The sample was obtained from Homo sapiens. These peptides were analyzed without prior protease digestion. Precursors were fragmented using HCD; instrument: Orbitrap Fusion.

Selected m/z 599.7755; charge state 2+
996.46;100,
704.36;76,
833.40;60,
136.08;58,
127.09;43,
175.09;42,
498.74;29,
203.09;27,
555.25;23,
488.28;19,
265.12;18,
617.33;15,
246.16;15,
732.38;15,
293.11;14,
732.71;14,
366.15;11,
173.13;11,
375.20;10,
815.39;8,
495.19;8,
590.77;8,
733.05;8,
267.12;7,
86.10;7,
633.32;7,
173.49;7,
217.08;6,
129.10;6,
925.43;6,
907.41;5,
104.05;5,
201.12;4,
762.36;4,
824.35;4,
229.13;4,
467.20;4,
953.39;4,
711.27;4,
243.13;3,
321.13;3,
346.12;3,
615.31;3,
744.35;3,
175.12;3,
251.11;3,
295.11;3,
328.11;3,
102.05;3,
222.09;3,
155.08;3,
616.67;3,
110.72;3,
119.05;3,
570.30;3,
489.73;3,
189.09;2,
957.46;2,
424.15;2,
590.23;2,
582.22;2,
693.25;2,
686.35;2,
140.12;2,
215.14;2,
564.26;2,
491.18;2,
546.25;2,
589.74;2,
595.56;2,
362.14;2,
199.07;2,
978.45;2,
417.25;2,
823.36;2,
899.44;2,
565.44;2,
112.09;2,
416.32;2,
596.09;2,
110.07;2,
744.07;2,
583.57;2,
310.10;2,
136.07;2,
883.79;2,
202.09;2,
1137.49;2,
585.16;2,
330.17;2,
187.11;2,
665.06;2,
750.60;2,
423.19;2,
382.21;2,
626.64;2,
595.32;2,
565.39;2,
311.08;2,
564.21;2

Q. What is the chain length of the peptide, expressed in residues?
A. Residues: 10.

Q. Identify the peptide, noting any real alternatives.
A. AMYESELERA [99%]

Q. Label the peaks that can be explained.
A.
imm(L/I): 86.10
imm(E): 102.05
imm(M): 104.05
imm(R-NH3): 112.09
imm(Y): 136.08
a2: 175.09
internal ES-CO: 189.09
internal ES-H2O: 199.07
b2: 203.09
internal EL-CO: 215.14
internal ES: 217.08
y2-NH3: 229.13
internal EL: 243.13
y2: 246.16
internal YE-CO: 265.12
internal MY-CO: 267.12
internal YE: 293.11
internal MY: 295.11
internal ESE-H2O: 328.11
internal SEL: 330.17
internal ESE: 346.12
b3: 366.15
y3: 375.20
internal MYE: 424.15
a4: 467.20
y4: 488.28
y8-H2O++: 489.73
b4: 495.19
y8++: 498.74
b9-H2O++: 546.25
b9++: 555.25
b5-H2O: 564.21
y9++: 564.26
b5: 582.22
prec-H2O++: 590.77
y5: 617.33
y6-H2O: 686.35
b6-H2O: 693.25
y6: 704.36
b6: 711.27
y7-H2O: 815.39
b7: 824.35
y7: 833.40
b8: 953.39
y8-H2O: 978.45
y8: 996.46

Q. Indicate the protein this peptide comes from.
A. Kinesin-like protein KIFC3 (KIFC3, Q9BVG8), residues 315 to 324.

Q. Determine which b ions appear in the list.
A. b2, b3, b4, b5, b6, b7, b8 and b9.

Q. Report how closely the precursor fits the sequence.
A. m/z calculated: 599.7741. Resulting error: +2.4 ppm.